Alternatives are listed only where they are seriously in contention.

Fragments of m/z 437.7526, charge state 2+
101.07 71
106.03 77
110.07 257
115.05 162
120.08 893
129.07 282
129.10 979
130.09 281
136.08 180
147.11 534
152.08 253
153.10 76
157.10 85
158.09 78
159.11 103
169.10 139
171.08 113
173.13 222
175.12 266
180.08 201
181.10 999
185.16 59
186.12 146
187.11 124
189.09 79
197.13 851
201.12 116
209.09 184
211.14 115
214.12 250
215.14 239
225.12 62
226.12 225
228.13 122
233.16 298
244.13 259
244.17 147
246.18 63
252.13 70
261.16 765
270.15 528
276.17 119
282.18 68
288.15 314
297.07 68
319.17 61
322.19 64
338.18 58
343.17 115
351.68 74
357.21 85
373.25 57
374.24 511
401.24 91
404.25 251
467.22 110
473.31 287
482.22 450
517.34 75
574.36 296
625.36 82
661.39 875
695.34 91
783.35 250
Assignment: GGVSTVLNK
Confidence: 99%
Formula: C37H67N11O13
Theoretical neutral mass: 873.4920 Da
Precursor error: -1.5 ppm
Matched intensity: 42%
Bonds covered: 7 of 8
Protein: Lipocalin (LIPO, B5X6W0)
Protein's organism: Salmo salar
Order taken from the database: none
Fragment ions: 129.10 is y1-H2O; 661.39 is y6; 261.16 is y2; 147.11 is y1; 270.15 is internal VST-H2O; 374.24 is y3; 288.15 is internal VST; 574.36 is y5; 473.31 is y4; 130.09 is y1-NH3; 244.13 is y2-NH3; 214.12 is b3; 115.05 is b2; 186.12 is a3; 401.24 is internal STVL; 357.21 is y3-NH3; 322.19 is y6-H2O^2

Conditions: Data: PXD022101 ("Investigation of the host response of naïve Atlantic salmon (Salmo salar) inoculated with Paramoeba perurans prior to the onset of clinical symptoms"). Sample organism: Salmo salar. Sample details: material: blood serum. The digest was prepared with trypsin. MS instrument: Q Exactive | fragmentation: HCD.